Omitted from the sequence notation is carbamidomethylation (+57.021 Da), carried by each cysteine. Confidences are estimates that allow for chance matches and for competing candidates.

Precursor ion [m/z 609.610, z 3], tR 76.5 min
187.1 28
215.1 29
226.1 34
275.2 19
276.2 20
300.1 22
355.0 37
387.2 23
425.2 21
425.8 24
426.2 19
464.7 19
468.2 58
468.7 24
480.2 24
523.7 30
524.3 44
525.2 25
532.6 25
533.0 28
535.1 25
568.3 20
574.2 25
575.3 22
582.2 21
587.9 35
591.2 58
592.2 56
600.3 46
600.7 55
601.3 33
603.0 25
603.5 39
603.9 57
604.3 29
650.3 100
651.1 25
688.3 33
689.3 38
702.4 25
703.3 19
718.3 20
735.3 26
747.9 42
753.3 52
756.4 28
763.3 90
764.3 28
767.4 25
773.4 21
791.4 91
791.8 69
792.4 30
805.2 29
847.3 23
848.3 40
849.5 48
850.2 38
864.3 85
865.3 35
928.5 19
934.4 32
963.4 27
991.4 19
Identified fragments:
mz,ion
276.2,b2
425.8,b8++
533.0,b10++
535.1,y4
603.9,p-H2O+++
650.3,y5
651.1,y5 isotope
702.4,b13-H2O++
735.3,b7-H2O
753.3,b7
763.3,y6
764.3,y6 isotope
791.4,b14++
847.3,y7-NH3
864.3,y7
865.3,y7 isotope
963.4,b9
Sequences that fit:
* M[Oxidation]QPHGADPLTLDECAR | 99%
Modifications: oxidation on M1; Theoretical neutral mass: 1825.8087 Da; Intensity explained: 34%; Protein's organism: Mus musculus; Precursor neutral mass: 1825.808 Da; Order taken from the database: M1-Q2, P3-D7, E13-C14, A15-R16

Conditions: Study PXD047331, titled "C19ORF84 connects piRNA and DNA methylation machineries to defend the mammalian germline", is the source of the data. The sample was obtained from Mus musculus. The digest was prepared with trypsin. These are HCD spectra acquired on Orbitrap Fusion Lumos. Fragment tolerance: 0.5 m/z.